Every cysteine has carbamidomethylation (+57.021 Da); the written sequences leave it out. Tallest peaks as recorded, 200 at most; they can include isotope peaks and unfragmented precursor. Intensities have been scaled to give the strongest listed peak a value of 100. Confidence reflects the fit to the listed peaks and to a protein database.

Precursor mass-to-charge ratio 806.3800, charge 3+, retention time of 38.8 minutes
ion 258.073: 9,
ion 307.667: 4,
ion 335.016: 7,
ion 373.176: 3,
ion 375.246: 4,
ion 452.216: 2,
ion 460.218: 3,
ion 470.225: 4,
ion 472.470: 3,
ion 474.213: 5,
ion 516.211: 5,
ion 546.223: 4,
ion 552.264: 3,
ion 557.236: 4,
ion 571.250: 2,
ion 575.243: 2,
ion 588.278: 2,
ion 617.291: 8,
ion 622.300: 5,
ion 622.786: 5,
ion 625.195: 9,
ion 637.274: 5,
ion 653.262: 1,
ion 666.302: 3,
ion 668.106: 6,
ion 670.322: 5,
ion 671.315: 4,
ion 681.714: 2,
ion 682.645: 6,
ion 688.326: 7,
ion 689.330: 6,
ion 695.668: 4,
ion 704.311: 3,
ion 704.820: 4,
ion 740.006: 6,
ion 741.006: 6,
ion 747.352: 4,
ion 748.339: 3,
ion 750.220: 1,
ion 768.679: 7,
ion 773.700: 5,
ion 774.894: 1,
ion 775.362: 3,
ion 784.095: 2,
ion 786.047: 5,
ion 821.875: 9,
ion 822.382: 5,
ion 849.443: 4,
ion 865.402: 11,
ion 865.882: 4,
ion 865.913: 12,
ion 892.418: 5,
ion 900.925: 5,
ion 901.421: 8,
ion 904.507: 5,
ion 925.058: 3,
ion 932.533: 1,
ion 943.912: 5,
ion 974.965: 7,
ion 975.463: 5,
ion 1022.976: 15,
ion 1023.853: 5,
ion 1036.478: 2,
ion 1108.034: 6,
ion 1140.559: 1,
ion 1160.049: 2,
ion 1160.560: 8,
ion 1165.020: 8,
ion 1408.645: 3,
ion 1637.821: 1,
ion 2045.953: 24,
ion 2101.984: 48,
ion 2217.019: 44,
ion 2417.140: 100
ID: VTDGPFASFNGSVEYVDEEKAR - highly likely
Mods: none
Chemical formula: C106H157N27O38
Calculated mass: 2416.1183 Da
Precursor mass error: -0.0 ppm
Intensity explained: 55%
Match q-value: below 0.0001
Taxon: Caulobacter vibrioides
Measured neutral mass: 2416.118 Da
Order not fixed by the main ion series: V1-T2, F9-N10, G11-E14, Y15-V16, D17-R22
Peak assignments:
p+: 2417.140
y19+: 2101.984
y20+: 2217.019
y18++: 1022.976
y15++: 865.402
y14++: 821.875
y16++ isotope: 901.421
b6+: 617.291
b7+: 688.326
b7+ isotope: 689.330
y14++ isotope: 822.382
y16++: 900.925
b7-H2O+: 670.322
y16-NH3++: 892.418
y5-H2O++: 307.667
y6+: 747.352
b5+: 470.225
b4+: 373.176
b14+: 1408.645
b8+: 775.362
b5-H2O+: 452.216
b10+: 1036.478

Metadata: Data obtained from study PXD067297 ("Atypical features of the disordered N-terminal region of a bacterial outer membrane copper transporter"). The origin of the sample is Caulobacter vibrioides NA1000. Conditions of this sample: strain: NA1000; medium: PYE. Digested with trypsin. Instrument | timsTOF Pro.